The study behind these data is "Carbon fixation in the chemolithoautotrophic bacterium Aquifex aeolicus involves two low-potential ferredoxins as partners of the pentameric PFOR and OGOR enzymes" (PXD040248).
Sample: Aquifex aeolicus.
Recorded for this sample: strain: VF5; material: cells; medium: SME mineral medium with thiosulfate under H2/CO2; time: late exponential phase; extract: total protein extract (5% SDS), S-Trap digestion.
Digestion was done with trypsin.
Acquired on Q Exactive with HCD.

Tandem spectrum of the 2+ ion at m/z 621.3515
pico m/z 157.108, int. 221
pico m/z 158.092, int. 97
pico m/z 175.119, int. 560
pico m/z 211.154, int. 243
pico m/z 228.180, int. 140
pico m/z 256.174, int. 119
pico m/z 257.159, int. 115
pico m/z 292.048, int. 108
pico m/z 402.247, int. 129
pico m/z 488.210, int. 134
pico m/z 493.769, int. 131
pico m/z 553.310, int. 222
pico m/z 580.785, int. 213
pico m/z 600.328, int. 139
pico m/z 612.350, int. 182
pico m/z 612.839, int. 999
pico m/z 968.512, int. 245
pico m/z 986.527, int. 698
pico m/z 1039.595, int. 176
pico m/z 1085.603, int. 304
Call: RVPAELSSQVR
Estimated probability: 99%
Calculated mass: 1240.6888 Da | Precursor mass error: -0.3 ppm | Matched intensity: 80% | Cleavages seen: 6 of 10 | Taxon: Aquifex aeolicus | Neutral mass: 1240.688 Da
Peaks accounted for: 157.108 -> y1-H2O, 158.092 -> y1-NH3, 175.119 -> y1, 228.180 -> a2, 256.174 -> b2, 257.159 -> y2-NH3, 402.247 -> y3, 493.769 -> y9^2, 553.310 -> b5, 612.350 -> precursor-H2O^2, 612.839 -> precursor-NH3^2, 968.512 -> b9, 986.527 -> y9, 1085.603 -> y10